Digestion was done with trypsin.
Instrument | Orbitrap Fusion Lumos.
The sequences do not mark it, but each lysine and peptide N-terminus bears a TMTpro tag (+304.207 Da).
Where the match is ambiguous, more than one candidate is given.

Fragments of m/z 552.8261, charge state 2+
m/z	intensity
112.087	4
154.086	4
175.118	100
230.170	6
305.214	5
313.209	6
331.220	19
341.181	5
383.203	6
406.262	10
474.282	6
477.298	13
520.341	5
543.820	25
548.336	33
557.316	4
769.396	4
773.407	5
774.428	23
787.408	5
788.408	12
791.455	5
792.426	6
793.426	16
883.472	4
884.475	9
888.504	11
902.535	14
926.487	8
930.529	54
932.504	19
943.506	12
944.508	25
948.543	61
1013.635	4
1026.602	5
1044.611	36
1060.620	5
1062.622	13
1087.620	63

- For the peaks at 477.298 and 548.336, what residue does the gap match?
  A residue mass of 71.037, that of alanine (A), matches the observed gap of 71.038.

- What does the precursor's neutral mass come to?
  It comes to 1103.638 Da, via (m/z − 1.00728) × 2.

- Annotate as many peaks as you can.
  112.09 -> immonium R-NH3 | 175.12 -> y(1) | 305.21 -> tag ion | 313.21 -> y(2)-H2O | 331.22 -> y(2) | 383.20 -> internal PER | 406.26 -> b(1) | 477.30 -> b(2) | 520.34 -> a(3) | 543.82 -> precursor-H2O++ | 548.34 -> b(3) | 557.32 -> y(4) | 774.43 -> b(5) | 902.54 -> a(6) | 930.53 -> b(6)

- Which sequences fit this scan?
  TAAPERR - high, 90%

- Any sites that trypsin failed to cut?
  1 altogether: after R6.